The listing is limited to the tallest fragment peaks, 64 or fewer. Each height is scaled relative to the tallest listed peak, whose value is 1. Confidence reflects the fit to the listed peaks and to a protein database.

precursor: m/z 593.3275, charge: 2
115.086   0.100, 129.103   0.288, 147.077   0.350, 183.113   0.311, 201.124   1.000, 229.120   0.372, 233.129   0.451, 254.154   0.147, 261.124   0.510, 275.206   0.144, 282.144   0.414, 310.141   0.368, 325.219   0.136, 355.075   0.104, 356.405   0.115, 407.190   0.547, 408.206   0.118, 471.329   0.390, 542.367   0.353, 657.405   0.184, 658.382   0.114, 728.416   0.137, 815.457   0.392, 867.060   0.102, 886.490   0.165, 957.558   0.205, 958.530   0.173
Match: EVAASADAPVKK
Certainty: very high
Modified residues: none
Calculated mass: 1184.6401 Da
Precursor error: +0.3 ppm
Cleavages seen: 8 of 11
Taxon: Streptococcus pneumoniae
Peak identities: y1-H2O at 129.10, a2 at 201.12, b2 at 229.12, y2 at 275.21, b3-H2O at 282.14, y4 at 471.33, y5 at 542.37, y6 at 657.41, y7 at 728.42, y8 at 815.46, y9 at 886.49

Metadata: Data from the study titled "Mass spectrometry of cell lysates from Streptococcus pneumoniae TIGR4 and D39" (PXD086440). Species listed for the study: Streptococcus pneumoniae TIGR4 and Streptococcus pneumoniae D39. Digestion of the proteins employed trypsin. Instrument = Q Exactive HF; fragmentation = HCD.